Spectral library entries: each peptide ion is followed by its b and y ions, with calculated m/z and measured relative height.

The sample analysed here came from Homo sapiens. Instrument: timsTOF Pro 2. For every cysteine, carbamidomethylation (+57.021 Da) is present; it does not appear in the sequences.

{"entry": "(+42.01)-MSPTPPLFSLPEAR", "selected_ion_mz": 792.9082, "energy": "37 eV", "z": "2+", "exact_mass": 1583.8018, "mz": [246.156, 459.191, 472.251, 585.336, 819.436, 932.520, 1029.573, 1126.625], "RelativeIntensity": [431, 655, 1000, 793, 414, 414, 448, 362], "ann": ["y2", "b4", "y4", "y5", "y7", "y8", "y9", "y10"]}

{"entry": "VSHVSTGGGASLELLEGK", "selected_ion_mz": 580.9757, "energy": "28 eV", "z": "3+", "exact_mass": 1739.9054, "mz": [324.167, 333.177, 344.697, 363.182, 391.693, 401.239, 423.235, 446.261, 559.345, 611.315, 616.330, 688.388, 725.358, 769.396, 782.379, 801.472, 853.416, 888.504, 940.448], "RelativeIntensity": [380, 490, 460, 230, 570, 500, 1000, 410, 300, 420, 450, 580, 280, 780, 240, 230, 800, 230, 120], "ann": ["b3", "y3", "y6++", "b8++", "b9++", "y7++", "b4", "y4", "y5", "b6", "y13++", "y6", "b8", "b16++", "b9", "y7", "b10", "y8", "b11"]}

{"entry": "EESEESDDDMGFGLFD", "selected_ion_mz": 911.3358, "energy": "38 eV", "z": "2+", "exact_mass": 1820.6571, "mz": [259.092, 281.113, 346.124, 394.197, 451.219, 475.167, 598.287, 604.210, 655.309, 691.242, 786.349, 806.269, 921.296, 1036.323, 1131.430, 1167.363, 1218.462, 1224.385, 1347.505, 1371.453, 1428.474], "RelativeIntensity": [1000, 714, 238, 452, 452, 274, 119, 322, 428, 155, 286, 310, 464, 845, 500, 500, 405, 310, 119, 131, 274], "ann": ["b2", "y2", "b3", "y3", "y4", "b4", "y5", "b5", "y6", "b6", "y7", "b7", "b8", "b9", "y10", "b10", "y11", "b11", "y12", "b12", "b13"]}

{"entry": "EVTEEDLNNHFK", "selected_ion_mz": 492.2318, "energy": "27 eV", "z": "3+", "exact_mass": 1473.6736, "mz": [294.181, 431.240, 444.222, 508.743, 545.283, 573.265, 623.789, 659.326, 772.410, 887.437, 1016.480, 1145.522], "RelativeIntensity": [523, 677, 400, 662, 508, 1000, 908, 615, 323, 477, 431, 338], "ann": ["y2", "y3", "y7++", "y8++", "y4", "y9++", "y10++", "y5", "y6", "y7", "y8", "y9"]}

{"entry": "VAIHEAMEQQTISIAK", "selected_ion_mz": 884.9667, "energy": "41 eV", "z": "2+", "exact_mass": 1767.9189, "mz": [418.266, 421.256, 531.350, 550.298, 621.336, 632.398, 752.376, 760.456, 888.515, 1148.598, 1238.583, 1348.678], "RelativeIntensity": [521, 583, 729, 479, 958, 250, 208, 1000, 208, 229, 208, 500], "ann": ["y4", "b4", "y5", "b5", "b6", "y6", "b7", "y7", "y8", "y10", "b11", "y12"]}

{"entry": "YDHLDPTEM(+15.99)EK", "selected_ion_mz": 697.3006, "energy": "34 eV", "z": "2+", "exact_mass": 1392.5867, "mz": [279.098, 416.156, 423.191, 529.241, 552.233, 644.267, 750.334, 842.368, 865.361, 978.445], "RelativeIntensity": [1000, 1000, 731, 519, 692, 942, 481, 731, 231, 212], "ann": ["b2", "b3", "y3", "b4", "y4", "b5", "y6", "b7", "y7", "y8"]}

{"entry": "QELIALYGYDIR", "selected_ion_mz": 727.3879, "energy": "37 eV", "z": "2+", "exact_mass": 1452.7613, "mz": [258.108, 288.203, 371.193, 403.230, 484.277, 555.314, 566.293, 623.315, 668.398, 786.378, 899.462, 970.499, 1083.583, 1196.667], "RelativeIntensity": [483, 698, 1000, 500, 569, 190, 216, 819, 190, 379, 535, 715, 561, 284], "ann": ["b2", "y2", "b3", "y3", "b4", "b5", "y4", "y5", "b6", "y6", "y7", "y8", "y9", "y10"]}

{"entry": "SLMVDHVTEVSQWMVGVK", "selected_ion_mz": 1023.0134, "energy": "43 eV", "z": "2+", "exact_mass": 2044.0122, "mz": [201.123, 303.203, 402.271, 533.312, 683.318, 719.391, 782.387, 847.449, 883.434, 1012.477, 1162.593], "RelativeIntensity": [896, 938, 271, 917, 917, 208, 562, 208, 500, 688, 1000], "ann": ["b2", "y3", "y4", "y5", "b6", "y6", "b7", "y7", "b8", "b9", "y10"]}

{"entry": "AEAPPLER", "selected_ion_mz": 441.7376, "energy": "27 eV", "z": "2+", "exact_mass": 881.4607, "mz": [272.124, 304.162, 369.177, 417.246, 514.298, 611.351, 682.388, 811.431], "RelativeIntensity": [209, 70, 169, 267, 948, 622, 1000, 151], "ann": ["b3", "y2", "b4", "y3", "y4", "y5", "y6", "y7"]}

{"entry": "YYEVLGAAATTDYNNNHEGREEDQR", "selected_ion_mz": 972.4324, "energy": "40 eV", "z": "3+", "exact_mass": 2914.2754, "mz": [303.178, 327.134, 456.177, 555.245, 668.329, 749.325, 830.857, 867.425, 888.370, 989.418, 1024.936, 1060.455, 1124.484, 1181.026, 1295.082], "RelativeIntensity": [810, 698, 1000, 698, 381, 746, 619, 762, 905, 349, 206, 428, 730, 698, 730], "ann": ["y2", "b2", "b3", "b4", "b5", "y12++", "y13++", "b8", "y14++", "y16++", "y17++", "y18++", "y20++", "y21++", "y23++"]}

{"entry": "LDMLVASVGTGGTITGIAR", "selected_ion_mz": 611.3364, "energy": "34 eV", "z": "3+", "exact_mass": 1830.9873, "mz": [229.118, 359.240, 360.159, 416.262, 473.243, 473.769, 502.280, 517.309, 572.311, 630.393, 643.348, 730.380, 731.441, 788.462, 829.449, 845.484, 946.532, 987.518, 1003.553, 1102.621], "RelativeIntensity": [305, 159, 1000, 573, 469, 293, 274, 701, 244, 768, 140, 201, 329, 201, 177, 146, 140, 189, 293, 305], "ann": ["b2", "y3", "b3", "y4", "b4", "y10++", "y11++", "y5", "b5", "y6", "b6", "b7", "y7", "y8", "b8", "y9", "y10", "b10", "y11", "y12"]}